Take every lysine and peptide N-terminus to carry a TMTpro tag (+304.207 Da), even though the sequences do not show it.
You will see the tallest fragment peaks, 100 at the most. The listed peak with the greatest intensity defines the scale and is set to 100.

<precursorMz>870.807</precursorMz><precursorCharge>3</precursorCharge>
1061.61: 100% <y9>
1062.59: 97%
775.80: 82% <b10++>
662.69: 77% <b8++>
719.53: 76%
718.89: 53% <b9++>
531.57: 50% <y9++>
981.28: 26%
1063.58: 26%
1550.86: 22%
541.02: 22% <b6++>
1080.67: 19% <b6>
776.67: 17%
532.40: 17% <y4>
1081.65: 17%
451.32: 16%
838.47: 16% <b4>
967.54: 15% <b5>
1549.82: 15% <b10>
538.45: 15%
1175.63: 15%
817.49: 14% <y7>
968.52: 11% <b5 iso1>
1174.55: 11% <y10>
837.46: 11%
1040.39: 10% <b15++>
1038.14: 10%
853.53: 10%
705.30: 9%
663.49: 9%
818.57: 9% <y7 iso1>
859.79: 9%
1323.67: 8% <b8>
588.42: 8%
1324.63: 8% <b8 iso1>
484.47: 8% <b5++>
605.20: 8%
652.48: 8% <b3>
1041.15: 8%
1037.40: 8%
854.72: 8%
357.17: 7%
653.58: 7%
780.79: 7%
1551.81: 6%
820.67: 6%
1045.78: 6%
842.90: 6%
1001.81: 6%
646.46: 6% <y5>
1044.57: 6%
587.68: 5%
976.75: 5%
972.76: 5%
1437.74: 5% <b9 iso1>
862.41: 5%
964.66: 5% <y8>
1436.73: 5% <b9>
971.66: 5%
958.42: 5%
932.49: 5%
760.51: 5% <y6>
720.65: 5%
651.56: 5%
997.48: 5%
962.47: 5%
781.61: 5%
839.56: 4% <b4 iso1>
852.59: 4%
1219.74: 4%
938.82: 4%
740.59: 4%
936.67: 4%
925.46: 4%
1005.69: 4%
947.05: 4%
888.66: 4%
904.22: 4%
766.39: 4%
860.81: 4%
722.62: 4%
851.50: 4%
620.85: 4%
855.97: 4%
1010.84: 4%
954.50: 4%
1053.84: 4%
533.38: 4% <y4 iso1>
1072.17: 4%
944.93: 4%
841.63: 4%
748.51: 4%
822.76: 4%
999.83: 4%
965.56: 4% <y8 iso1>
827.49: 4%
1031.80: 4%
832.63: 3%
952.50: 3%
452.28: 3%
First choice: SIFWELQDIIPFGNNPIFR
Confidence in the match: firm, 99%
Mods: only the fixed ones | Chemical formula: C119[13C]7H185N27[15N]2O31 | Theoretical neutral mass: 2609.3967 Da | Share of listed intensity explained: 47% | Bonds covered: 12 of 18 | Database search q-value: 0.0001 | Source protein: Delta(24)-sterol reductase (DHCR24, Q15392) | Taxon: Homo sapiens | Neutral mass: 2609.399 Da | Order not fixed by the main ion series: S1-F3, Q7-D8, P16-R19

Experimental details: The sample is from Homo sapiens. Sample details: strain: HEK293T; material: cultured cells; extract: AHA-labelled newly synthesized proteins, streptavidin enrichment. Cleavage enzyme: trypsin. Instrument = Orbitrap Fusion Lumos; fragmentation = CID. Low-resolution MS/MS; allow 0.5 m/z on fragment masses.